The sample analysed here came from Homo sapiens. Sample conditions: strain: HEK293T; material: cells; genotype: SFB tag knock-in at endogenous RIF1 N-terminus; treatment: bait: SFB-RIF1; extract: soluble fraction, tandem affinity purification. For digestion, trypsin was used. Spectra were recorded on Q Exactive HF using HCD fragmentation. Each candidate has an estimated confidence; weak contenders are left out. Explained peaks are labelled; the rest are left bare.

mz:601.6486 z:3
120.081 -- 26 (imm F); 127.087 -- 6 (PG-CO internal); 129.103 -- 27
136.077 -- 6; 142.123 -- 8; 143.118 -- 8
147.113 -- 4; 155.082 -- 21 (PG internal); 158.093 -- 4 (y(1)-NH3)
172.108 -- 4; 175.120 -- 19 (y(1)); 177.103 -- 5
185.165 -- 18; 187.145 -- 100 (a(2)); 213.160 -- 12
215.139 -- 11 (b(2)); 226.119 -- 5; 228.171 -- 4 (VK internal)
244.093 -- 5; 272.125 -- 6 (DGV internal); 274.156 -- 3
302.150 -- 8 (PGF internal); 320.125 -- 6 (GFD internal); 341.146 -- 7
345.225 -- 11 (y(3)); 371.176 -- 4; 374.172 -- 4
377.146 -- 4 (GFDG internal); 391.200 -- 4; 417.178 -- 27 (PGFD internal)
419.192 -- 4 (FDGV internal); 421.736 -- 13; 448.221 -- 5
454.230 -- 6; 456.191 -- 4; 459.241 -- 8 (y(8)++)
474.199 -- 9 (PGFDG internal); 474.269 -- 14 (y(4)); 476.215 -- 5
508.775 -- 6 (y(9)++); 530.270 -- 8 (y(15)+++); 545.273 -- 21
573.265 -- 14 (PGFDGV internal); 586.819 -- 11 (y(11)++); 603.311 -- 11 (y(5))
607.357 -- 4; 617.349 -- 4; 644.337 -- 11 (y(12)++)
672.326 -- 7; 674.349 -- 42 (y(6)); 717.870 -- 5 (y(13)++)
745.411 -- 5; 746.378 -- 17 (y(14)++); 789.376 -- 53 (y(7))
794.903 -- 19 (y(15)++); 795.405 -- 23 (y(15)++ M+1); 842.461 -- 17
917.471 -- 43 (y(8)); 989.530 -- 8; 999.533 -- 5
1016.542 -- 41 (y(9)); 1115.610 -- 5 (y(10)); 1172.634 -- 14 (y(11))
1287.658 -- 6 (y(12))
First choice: TIPGFDGVVKDAEEAVR (confidence 99%)
Modifications: none; Chemical formula: C79H127N21O27; Intensity explained: 73%; Bonds covered: 14 of 16; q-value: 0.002; Protein: Propionyl-CoA carboxylase alpha chain, mitochondrial (PCCA, P05165); Protein positions: 191-207; Taxon: Homo sapiens; Order taken from the database: T1-I2, A15-V16